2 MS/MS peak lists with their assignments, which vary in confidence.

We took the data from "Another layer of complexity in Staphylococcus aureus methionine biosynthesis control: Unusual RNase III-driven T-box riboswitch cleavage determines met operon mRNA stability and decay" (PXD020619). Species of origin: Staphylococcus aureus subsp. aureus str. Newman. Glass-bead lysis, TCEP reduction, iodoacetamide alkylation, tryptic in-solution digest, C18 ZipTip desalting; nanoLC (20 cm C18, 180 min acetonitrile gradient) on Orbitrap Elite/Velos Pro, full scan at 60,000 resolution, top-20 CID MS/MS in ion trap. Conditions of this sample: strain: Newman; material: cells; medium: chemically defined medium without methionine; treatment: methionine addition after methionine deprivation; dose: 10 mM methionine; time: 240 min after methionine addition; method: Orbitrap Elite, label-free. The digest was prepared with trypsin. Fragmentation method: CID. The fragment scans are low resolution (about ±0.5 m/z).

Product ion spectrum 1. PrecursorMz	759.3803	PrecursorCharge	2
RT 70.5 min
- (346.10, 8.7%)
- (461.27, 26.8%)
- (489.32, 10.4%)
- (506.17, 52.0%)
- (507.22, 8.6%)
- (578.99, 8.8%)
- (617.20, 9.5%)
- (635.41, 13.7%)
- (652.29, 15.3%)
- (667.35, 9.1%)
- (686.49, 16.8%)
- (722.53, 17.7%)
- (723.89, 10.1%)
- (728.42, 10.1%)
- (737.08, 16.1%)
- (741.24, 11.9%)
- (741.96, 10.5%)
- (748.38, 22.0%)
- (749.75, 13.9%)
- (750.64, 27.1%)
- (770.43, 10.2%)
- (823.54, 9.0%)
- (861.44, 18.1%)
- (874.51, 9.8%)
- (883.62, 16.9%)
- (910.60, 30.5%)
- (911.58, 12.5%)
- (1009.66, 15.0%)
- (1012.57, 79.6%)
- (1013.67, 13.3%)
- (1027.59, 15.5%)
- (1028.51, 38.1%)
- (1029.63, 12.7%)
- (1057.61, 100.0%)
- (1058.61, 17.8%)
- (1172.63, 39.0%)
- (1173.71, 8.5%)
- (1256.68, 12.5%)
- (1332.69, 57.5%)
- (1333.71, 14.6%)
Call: (cam)-KC(cam)DPVILEPMMK
Confidence: moderate
Lower-ranked matches: K(cam)C(cam)DPVILEPMMK (very low)
The site of the modification is ambiguous.
From protein: Elongation factor G (fusA, A6QEJ9)
Identified fragments (top candidate): b2 346.10, b3 461.27, y4-17 489.32, y4 506.17, y4 iso1 507.22, y5 635.41, b11^2+ 686.49, y6 748.38, p-18^2+ 750.64, b6 770.43, y7 861.44, b7 883.62, b8 1012.57, b8 iso1 1013.67, y9 1057.61, y9 iso1 1058.61, y10 1172.63, y10 iso1 1173.71, y11 1332.69, y11 iso1 1333.71

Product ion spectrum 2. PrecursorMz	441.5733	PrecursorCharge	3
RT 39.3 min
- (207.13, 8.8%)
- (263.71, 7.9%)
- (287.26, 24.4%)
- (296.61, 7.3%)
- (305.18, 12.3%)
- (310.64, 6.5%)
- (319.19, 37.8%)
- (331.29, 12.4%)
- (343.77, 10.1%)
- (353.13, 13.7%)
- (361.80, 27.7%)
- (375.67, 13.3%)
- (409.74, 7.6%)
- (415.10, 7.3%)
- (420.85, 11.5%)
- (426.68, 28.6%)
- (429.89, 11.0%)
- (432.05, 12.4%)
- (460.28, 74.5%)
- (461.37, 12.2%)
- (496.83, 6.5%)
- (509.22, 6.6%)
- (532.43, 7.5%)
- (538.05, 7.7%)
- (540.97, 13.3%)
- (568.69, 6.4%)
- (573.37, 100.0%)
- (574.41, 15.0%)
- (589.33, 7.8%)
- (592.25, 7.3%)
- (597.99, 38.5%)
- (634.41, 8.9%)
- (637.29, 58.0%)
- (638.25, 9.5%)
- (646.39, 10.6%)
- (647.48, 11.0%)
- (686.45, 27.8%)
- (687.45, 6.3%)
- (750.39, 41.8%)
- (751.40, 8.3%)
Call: (cam)-ANHEQIIEAIK
Confidence: low
Lower-ranked matches: ANH(cam)EQIIEAIK (very low); ANHE(cam)QIIEAIK (very low)
The site of the modification is ambiguous.
Identified fragments (top candidate): y5^2+ 287.26, b5^2+ 319.19, y3 331.29, y6^2+ 343.77, b6^2+ 375.67, y4 460.28, y4 iso1 461.37, b8^2+ 496.83, b4 509.22, y9^2+ 540.97, y5 573.37, y5 iso1 574.41, y10^2+ 597.99, b5 637.29, b5 iso1 638.25, y6 686.45, y6 iso1 687.45, b6 750.39, b6 iso1 751.40